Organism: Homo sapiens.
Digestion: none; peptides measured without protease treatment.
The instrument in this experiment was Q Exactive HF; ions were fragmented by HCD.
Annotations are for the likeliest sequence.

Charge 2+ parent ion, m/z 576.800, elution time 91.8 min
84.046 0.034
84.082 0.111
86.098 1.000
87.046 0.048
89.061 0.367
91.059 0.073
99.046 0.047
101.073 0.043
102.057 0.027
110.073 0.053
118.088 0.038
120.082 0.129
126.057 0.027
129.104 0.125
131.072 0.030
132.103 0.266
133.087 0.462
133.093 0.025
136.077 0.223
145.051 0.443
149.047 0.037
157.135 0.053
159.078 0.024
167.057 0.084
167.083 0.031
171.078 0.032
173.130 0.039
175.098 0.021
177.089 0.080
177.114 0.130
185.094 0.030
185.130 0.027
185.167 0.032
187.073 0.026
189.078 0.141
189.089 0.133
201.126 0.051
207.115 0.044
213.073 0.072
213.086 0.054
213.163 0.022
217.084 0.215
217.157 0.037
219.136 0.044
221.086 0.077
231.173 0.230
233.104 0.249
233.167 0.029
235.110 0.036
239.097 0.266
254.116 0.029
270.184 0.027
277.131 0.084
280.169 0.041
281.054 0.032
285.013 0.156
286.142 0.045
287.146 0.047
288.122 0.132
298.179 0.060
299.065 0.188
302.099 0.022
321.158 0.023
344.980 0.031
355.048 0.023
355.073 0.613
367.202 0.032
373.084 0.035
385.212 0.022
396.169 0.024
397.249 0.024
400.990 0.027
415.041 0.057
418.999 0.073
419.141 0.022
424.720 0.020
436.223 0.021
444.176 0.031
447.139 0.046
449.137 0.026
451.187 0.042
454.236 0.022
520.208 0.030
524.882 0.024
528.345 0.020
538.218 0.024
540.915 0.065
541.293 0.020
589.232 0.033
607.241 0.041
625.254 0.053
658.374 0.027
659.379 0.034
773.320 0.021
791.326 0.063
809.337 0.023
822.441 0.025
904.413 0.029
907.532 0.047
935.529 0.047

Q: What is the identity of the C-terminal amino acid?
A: Leucine or isoleucine, symbol L/I.

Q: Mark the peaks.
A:
| m/z | ion |
|---|---|
| 132.103 | y1 |
| 231.173 | y2 |
| 528.345 | y5 |
| 217.084 | b2 |
| 288.122 | b3 |
| 451.187 | b4 |
| 538.218 | b5 |
| 625.254 | b6 |
| 809.337 | b8 |
| 213.163 | y2-H2O |
| 520.208 | b5-H2O |
| 607.241 | b6-H2O |
| 791.326 | b8-H2O |
| 904.413 | b9-H2O |
| 189.089 | a2 |
| 280.169 | PSI-H2O internal |
| 298.179 | PSI internal |
| 385.212 | SPSI internal |
| 397.249 | PSIV internal |
| 84.046 | imm(E-H2O) |
| 86.098 | imm(L/I) |
| 102.057 | imm(E) |
| 136.077 | imm(Y) |

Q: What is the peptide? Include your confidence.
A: SEAYSSPSIVL
Match probability: 0.99
Alternatives: none close

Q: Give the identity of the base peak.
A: The peak at m/z 86.098 is imm(L/I): the immonium ion of leucine or isoleucine.

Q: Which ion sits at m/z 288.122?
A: m/z: 288.122 | Ion: b3 | Description: the first 3 residues (SEA), charge 1+

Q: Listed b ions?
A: b2, b3, b4, b5, b6 and b8.